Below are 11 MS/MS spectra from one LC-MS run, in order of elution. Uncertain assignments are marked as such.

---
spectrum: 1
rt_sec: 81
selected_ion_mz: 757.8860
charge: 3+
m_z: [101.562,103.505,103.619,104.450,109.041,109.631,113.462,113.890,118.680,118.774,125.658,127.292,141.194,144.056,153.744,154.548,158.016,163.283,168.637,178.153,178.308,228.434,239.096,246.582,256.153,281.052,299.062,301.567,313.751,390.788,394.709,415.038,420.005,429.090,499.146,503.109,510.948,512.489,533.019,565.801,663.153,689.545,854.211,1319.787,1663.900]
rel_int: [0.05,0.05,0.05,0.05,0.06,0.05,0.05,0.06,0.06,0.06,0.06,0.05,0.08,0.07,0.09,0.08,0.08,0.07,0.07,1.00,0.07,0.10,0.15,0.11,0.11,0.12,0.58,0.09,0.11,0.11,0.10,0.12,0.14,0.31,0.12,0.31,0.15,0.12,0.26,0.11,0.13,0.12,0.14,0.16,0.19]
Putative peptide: no reliable match

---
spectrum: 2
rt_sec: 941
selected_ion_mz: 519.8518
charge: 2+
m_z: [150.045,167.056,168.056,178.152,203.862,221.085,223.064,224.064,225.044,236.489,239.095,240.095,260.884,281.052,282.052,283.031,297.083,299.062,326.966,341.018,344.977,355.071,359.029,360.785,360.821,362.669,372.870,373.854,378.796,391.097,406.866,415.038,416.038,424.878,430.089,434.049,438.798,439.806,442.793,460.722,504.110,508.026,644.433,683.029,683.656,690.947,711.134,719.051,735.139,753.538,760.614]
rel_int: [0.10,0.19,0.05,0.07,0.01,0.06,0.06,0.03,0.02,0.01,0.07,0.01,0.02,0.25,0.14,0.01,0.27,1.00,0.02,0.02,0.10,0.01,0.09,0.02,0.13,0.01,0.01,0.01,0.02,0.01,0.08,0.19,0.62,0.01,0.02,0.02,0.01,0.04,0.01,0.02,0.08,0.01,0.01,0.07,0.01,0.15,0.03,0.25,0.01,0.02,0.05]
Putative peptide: no peptide assigned

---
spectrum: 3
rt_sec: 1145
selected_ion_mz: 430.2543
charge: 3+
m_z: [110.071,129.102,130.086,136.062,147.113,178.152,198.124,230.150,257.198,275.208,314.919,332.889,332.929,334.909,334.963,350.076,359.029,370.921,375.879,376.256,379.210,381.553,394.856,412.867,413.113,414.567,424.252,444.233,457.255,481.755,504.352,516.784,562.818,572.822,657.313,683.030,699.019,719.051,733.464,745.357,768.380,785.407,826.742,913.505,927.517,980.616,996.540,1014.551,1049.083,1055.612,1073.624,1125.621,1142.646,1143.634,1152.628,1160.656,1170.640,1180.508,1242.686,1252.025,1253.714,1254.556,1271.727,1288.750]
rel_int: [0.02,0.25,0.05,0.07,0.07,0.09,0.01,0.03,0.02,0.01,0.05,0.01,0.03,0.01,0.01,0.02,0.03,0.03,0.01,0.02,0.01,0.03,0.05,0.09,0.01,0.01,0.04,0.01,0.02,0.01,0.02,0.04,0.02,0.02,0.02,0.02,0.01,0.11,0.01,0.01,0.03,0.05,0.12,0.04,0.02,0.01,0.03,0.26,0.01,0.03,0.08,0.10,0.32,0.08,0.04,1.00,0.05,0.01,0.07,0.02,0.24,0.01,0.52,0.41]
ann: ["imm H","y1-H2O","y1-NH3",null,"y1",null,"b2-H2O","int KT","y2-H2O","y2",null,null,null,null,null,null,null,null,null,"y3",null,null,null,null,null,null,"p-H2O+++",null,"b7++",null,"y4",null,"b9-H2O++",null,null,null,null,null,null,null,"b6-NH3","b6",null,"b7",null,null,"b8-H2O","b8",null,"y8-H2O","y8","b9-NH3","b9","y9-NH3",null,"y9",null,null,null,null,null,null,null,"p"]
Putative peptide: KSFRHEKTKK - 98%
Matched intensity: 60% | Cleavages seen: 6 of 9 | Protein: Nucleolar and coiled-body phosphoprotein 1 (NOLC1, Q14978)

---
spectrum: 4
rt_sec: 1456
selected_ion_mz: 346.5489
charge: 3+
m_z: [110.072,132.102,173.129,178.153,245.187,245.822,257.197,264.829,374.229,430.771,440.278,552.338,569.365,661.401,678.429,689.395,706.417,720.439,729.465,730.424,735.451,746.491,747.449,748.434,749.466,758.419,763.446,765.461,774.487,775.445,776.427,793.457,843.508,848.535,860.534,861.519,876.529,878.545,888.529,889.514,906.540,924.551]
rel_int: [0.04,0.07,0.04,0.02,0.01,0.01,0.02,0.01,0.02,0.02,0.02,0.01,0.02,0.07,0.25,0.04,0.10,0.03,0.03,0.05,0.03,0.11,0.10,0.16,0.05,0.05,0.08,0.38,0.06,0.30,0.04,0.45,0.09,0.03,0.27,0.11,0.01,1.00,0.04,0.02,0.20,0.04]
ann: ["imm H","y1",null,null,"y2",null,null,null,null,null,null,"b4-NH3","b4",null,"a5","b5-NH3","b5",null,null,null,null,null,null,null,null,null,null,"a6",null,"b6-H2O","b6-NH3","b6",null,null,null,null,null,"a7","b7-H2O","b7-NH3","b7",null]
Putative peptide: RRKQHSLL - 90%
Matched intensity: 66% | Cleavages seen: 4 of 7 | Protein: Small ribosomal subunit protein uS19 (RPS15, P62841)

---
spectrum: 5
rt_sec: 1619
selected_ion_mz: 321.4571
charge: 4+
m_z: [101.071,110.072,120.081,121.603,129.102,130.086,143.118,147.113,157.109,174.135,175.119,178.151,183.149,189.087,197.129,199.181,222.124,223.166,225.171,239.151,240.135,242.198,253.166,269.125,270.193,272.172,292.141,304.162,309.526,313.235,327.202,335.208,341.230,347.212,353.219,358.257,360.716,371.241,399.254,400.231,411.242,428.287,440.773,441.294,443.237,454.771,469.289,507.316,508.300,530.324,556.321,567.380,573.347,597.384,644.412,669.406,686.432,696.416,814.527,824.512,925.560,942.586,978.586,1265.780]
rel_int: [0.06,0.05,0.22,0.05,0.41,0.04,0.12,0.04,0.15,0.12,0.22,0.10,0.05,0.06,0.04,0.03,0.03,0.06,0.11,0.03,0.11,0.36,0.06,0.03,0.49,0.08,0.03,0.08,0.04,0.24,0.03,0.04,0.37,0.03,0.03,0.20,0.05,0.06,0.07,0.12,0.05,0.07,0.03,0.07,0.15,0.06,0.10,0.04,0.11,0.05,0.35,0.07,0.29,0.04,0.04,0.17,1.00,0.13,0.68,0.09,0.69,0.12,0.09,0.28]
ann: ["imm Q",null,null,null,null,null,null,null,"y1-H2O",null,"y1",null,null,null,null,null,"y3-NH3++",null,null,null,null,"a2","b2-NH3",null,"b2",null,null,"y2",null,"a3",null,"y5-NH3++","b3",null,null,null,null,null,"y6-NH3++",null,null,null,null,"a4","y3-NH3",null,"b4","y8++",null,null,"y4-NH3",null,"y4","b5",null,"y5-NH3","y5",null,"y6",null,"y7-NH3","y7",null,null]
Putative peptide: RIAQKIIRER - 99%
Matched intensity: 63% | Cleavages seen: 7 of 9 | Protein: E3 ubiquitin-protein ligase HERC2 (HERC2, O95714)

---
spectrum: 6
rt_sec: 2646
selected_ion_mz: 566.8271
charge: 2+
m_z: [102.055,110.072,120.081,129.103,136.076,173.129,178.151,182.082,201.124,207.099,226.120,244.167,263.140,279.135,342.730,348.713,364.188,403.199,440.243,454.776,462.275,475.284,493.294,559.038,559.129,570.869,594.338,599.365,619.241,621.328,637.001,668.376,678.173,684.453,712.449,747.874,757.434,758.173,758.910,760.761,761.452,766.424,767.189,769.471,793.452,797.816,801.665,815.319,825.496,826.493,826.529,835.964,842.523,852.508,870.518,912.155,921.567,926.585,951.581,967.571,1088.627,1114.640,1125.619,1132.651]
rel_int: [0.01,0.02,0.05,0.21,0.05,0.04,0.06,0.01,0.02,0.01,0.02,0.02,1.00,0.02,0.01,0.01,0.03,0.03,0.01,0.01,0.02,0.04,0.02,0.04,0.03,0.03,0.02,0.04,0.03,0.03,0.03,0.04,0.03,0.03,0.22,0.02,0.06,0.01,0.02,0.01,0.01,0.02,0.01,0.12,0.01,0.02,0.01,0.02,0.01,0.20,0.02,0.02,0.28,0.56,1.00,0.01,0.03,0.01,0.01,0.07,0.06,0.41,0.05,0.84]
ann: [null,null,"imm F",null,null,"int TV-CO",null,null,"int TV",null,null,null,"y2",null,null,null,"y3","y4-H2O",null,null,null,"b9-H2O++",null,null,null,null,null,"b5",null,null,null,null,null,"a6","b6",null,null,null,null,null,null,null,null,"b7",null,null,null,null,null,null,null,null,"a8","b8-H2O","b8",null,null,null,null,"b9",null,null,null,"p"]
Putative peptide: KRNTVIGTPF - 90%
Matched intensity: 70% | Cleavages seen: 5 of 9

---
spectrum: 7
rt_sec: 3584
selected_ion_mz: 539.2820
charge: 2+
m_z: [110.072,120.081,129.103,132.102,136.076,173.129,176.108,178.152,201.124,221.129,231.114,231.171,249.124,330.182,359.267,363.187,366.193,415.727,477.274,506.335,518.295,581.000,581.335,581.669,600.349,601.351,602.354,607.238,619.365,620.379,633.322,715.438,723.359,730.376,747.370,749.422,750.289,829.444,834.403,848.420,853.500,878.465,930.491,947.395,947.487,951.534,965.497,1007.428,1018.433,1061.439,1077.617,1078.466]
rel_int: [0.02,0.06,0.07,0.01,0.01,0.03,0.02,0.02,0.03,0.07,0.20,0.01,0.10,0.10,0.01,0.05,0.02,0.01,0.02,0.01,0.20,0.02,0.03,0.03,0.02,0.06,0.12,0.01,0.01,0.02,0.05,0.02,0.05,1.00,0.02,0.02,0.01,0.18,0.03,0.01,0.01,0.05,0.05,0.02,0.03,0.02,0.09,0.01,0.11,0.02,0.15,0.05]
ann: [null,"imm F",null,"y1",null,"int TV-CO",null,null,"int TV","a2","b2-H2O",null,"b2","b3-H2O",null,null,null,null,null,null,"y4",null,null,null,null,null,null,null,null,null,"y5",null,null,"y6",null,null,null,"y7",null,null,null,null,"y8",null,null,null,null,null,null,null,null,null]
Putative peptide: FTVPDTREL - 95%
Matched intensity: 61% | Cleavages seen: 6 of 8 | Protein: DENN domain-containing protein 1A (DENND1A, Q8TEH3)

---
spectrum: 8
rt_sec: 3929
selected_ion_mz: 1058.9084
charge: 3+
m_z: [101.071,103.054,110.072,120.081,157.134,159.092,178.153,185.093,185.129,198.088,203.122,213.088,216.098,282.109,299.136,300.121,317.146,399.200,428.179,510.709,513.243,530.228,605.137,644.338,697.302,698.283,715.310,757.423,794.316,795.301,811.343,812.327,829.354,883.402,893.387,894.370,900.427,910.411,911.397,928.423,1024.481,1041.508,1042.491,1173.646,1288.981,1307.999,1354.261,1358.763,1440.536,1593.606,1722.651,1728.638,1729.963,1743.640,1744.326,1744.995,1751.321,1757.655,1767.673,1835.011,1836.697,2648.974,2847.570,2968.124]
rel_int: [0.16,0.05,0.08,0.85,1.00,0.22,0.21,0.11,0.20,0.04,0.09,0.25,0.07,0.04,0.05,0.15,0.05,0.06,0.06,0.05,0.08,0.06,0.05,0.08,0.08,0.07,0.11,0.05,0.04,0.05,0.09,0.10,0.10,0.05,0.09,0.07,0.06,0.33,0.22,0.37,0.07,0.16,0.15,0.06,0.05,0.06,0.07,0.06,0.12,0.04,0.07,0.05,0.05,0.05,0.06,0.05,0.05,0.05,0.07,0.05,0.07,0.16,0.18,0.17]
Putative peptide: no peptide assigned

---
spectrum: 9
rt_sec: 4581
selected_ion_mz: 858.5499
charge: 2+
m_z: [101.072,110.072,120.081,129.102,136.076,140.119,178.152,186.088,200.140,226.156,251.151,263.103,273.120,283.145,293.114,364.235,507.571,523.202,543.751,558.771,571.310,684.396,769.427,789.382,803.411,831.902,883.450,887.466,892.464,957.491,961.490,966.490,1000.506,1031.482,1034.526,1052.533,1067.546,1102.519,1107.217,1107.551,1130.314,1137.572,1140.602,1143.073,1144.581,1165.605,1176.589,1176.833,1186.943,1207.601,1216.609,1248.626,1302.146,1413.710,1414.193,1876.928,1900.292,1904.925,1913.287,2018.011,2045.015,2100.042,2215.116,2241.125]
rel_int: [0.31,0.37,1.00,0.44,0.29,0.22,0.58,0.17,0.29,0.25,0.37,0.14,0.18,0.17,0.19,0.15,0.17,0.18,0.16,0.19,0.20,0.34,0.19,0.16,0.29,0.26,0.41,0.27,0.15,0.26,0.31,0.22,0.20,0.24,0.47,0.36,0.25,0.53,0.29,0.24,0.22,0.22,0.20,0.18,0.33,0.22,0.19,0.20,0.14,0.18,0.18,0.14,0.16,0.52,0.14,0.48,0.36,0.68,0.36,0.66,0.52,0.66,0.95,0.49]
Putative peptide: no reliable match

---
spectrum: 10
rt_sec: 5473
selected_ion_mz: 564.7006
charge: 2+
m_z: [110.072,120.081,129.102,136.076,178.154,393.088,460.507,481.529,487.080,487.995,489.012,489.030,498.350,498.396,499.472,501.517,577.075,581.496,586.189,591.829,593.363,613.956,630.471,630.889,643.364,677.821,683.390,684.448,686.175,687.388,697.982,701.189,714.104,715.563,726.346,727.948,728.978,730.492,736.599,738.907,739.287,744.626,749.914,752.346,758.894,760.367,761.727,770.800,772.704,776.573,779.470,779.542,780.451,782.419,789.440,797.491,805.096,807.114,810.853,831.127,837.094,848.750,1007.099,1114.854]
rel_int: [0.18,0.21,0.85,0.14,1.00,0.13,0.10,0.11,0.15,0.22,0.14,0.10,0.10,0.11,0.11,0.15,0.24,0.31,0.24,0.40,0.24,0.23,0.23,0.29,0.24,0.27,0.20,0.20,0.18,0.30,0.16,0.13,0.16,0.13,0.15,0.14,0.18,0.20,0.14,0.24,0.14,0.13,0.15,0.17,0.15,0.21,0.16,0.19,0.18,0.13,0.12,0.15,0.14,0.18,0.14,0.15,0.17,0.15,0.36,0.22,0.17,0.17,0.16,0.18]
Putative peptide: not identified

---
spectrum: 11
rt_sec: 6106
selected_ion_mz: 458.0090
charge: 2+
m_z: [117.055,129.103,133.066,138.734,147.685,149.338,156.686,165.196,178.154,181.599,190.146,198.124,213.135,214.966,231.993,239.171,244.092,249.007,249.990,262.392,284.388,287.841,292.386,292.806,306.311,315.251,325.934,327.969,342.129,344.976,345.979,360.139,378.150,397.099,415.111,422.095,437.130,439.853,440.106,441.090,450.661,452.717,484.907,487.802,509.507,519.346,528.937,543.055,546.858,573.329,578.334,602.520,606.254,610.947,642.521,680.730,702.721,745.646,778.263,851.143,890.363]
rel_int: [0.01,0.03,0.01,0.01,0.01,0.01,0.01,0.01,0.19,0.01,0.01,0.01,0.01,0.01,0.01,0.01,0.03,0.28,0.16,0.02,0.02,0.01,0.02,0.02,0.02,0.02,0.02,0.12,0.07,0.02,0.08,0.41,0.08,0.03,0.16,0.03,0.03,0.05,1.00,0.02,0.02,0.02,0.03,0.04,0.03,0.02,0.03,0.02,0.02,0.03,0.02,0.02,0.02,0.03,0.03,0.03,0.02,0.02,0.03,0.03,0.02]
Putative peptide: not identified

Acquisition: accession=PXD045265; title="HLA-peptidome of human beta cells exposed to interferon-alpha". Species: Homo sapiens. Sample preparation did not include digestion with a protease. Data acquired on Q Exactive HF.